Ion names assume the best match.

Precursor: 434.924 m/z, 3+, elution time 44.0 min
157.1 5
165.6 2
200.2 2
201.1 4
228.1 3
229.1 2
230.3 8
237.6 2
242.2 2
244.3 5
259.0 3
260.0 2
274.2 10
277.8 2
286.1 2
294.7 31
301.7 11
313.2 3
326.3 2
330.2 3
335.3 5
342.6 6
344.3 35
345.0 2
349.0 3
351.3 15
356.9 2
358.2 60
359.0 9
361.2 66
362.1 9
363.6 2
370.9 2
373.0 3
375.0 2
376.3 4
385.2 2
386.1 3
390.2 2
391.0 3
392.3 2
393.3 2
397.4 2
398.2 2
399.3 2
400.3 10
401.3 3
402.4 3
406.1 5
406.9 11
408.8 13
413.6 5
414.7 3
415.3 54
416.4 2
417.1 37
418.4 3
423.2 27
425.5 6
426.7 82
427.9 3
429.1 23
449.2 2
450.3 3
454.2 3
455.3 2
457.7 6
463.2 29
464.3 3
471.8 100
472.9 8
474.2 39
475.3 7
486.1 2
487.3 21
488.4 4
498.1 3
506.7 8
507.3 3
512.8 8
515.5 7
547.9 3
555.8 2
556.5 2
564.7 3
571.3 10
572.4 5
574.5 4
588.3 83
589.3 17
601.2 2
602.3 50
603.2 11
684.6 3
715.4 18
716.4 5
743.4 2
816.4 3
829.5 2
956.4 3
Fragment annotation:
- y2 +VR, 274.2
- y3 +S, 361.2
- y4 +L, 474.2
- y5 +N, 588.3
- y5(2+), 294.7
- y6(2+) +I, 351.3
- y7 +D, 816.4
- y7(2+), 408.8
- b2 +K(+229.16)E, 487.3
- b3 +D, 602.3
- b3(2+), 301.7
- b4 +I, 715.4
- b4(2+), 358.2
- b5 +N, 829.5
- b5(2+), 415.3
- b6(2+) +L, 471.8
- y1-18, 157.1
- y5-17, 571.3
- b6-17(2+) or b6-18(2+), 463.2
- prec-18(3+), 429.1
- y3 isotope, 362.1
- y4 isotope, 475.3
- b2 isotope, 488.4
- y5-17 isotope, 572.4
- y5 isotope, 589.3
- b3 isotope, 603.2
- b4 isotope, 716.4
Suggested sequence: K(+229.16)EDINLSVR, very likely, 95%
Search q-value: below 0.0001
Taxon: Homo sapiens
Residues whose order the peaks leave open: K1-E2, V8-R9

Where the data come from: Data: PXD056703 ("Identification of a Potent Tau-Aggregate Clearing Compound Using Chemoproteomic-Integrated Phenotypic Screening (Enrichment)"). Species of origin: Homo sapiens. Recorded for this sample: strain: SH-SY5Y; material: cell lysate; extract: streptavidin enrichment of probe-labelled proteins. Digestion enzyme: trypsin. Fragmentation was carried out by CID, with Orbitrap Fusion Lumos as the instrument. Expect fragment mass errors of up to 0.5 m/z.